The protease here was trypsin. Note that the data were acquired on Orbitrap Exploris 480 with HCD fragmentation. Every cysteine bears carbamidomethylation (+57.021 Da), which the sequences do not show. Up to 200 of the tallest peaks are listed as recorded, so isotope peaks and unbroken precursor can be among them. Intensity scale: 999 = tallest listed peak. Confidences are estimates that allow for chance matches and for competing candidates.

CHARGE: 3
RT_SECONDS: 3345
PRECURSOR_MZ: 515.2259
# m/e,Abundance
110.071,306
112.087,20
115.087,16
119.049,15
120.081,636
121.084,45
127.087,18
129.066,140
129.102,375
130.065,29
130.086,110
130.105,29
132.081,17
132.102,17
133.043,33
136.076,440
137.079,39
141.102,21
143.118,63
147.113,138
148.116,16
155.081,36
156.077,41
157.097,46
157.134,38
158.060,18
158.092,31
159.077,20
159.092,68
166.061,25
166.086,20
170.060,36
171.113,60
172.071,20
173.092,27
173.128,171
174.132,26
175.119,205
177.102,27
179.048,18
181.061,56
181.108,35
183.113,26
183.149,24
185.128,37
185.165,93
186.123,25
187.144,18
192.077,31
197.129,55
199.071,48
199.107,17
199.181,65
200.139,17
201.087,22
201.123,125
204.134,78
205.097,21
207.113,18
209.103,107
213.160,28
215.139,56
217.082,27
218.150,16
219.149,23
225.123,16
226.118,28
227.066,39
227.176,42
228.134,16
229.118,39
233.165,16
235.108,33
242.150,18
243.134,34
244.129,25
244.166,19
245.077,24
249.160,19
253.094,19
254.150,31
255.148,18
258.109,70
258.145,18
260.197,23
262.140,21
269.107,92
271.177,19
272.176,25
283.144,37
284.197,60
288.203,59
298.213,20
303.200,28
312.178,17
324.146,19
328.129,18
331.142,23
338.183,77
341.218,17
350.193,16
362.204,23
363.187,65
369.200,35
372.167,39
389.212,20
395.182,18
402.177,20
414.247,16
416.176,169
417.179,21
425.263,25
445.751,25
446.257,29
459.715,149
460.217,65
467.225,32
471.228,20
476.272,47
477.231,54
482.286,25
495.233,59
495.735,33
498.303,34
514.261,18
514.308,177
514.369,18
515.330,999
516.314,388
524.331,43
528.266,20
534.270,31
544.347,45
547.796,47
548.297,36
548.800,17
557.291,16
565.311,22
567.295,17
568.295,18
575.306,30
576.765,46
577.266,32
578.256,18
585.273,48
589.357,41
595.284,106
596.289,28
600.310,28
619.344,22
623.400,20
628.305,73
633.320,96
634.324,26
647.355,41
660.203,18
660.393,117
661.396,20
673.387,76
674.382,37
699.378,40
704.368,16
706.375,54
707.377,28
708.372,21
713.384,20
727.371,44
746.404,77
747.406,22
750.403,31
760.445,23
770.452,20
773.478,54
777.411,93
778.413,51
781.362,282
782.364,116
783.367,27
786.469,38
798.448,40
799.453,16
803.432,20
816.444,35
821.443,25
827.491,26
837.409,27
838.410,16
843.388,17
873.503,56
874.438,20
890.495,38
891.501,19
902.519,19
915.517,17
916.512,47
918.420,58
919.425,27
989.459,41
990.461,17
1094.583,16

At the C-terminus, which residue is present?
R = arginine.

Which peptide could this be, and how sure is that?
EDFYAHWQEYR
Est. probability: 0.99

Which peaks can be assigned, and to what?
immonium H 110.071; immonium R-NH3 112.087; immonium F 120.081; immonium F M+1 121.084; immonium Y 136.076; immonium Y M+1 137.079; y1-NH3 158.092; immonium W 159.092; y1 175.119; a2 217.082; b2-H2O 227.066; b2 245.077; y2 338.183; internal-YAH 372.167; internal-AHW 395.182; y6²⁺ 459.715; y6²⁺ M+1 460.217; y3 467.225; y7²⁺ 495.233; y7²⁺ M+1 495.735; y8²⁺ 576.765; y8²⁺ M+1 577.266; y4-NH3 578.256; y4 595.284; y4 M+1 596.289; y5 781.362; y5 M+1 782.364; y5 M+2 783.367; y6 918.420; y6 M+1 919.425; y7 989.459; y7 M+1 990.461
Probably co-isolated: GAEIALITDK (2+, m/z 515.79): b2 129.066; y1 147.113; b3 258.109; y2 262.140; y3 363.187; y4 476.272; y5 589.357; y6 660.393; y7 773.478; y8 902.519